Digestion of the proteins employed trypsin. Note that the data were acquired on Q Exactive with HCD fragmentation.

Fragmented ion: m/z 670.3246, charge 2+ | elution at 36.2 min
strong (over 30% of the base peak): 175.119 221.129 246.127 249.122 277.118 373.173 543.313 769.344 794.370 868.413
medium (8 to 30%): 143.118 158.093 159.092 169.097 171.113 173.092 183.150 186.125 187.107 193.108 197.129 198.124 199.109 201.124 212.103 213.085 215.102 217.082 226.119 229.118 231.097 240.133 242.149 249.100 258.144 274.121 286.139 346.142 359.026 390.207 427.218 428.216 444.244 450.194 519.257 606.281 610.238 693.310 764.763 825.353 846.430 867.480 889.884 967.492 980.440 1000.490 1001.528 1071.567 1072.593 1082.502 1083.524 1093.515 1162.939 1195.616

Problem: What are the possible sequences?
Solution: SGLDVVYSETNR
Reliability: very strong, 99%

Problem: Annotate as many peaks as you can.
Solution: 769.344 (y6) | 868.413 (y7) | 175.119 (y1) | 373.173 (b4) | 606.281 (y5) | 258.144 (b3) | 967.492 (y8) | 390.207 (y3) | 1082.502 (y9) | 1195.616 (y10) | 158.093 (y1-NH3) | 286.139 (int. GLD) | 519.257 (y4) | 240.133 (b3-H2O)

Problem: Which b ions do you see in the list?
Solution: b3 and b4.

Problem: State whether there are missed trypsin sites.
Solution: Zero.